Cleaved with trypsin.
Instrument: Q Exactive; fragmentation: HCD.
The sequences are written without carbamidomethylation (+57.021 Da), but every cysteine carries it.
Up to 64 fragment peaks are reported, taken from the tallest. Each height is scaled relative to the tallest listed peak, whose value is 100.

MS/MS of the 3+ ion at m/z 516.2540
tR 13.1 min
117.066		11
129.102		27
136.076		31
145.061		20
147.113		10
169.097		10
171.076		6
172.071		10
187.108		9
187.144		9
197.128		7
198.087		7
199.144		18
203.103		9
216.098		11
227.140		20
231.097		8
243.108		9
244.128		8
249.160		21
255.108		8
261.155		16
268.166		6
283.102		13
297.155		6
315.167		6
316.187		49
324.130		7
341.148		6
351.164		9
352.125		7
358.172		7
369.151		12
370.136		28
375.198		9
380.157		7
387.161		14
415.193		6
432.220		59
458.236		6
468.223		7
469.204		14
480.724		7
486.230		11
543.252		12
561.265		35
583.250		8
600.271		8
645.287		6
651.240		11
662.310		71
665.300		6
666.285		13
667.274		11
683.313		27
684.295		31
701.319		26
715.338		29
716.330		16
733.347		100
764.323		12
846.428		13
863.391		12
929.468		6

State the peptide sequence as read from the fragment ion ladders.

The precursor appears at m/z 516.2540 with charge 3+; its neutral mass is 1545.740 Da.

y ions in order from the C-terminus, measured from water plus a proton (19.018):
y1 147.113: +128.095 = K
y2 261.155: +114.042 = N
y3 375.198: +114.043 = N
y4 432.220: +57.022 = G
y5 561.265: +129.045 = E
y6 662.310: +101.045 = T
y7 733.347: +71.037 = A
y8 846.428: +113.081 = L/I
Going from the last y ion to the whole peptide (MH+): 700.32 = an unresolved gap

b series from the N-terminal end, starting value H+ (1.007):
b2 145.061: +144.054 = a gap that fits G + S (order open)
b? 387.161: +242.100 = a gap that fits N + Q (order open)
b? 486.230: +99.069 = V
b? 600.271: +114.041 = N
b? 701.319: +101.048 = T

So far the sequence reads [144.054 Da][242.100 Da]VNTLATEGNNK, with masses in place of the unread parts. L stands for leucine or isoleucine, which have the same mass.

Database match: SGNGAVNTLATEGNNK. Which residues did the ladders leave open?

SG weighs 144.053, for the gap of 144.054.
NGA weighs 242.102, for the gap of 242.100.
The whole peptide comes to 1545.738 Da, against 1545.740 measured.

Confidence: 0.99
Interpreted peaks:
m/z 147.113: y1 +K
m/z 261.155: y2 +N
m/z 375.198: y3 +N
m/z 432.220: y4 +G
m/z 561.265: y5 +E
m/z 662.310: y6 +T
m/z 733.347: y7 +A
m/z 846.428: y8 +L
m/z 145.061: b2 +SG
m/z 387.161: b5 +NGA
m/z 486.230: b6 +V
m/z 600.271: b7 +N
m/z 701.319: b8 +T
m/z 129.102: y1-H2O
m/z 244.128: y2-NH3
m/z 358.172: y3-NH3
m/z 415.193: y4-NH3
m/z 543.252: y5-H2O
m/z 645.287: y6-NH3
m/z 715.338: y7-H2O
m/z 929.468: y9-H2O
m/z 369.151: b5-H2O
m/z 370.136: b5-NH3
m/z 468.223: b6-H2O
m/z 469.204: b6-NH3
m/z 583.250: b7-NH3
m/z 683.313: b8-H2O
m/z 684.295: b8-NH3
m/z 117.066: a2
m/z 458.236: a6
m/z 172.071: internal-GN
m/z 198.087: internal-NT-H2O
m/z 203.103: internal-TE-CO
m/z 216.098: internal-NT
m/z 231.097: internal-TE
m/z 243.108: internal-NGA
m/z 297.155: internal-VNT-H2O
m/z 315.167: internal-VNT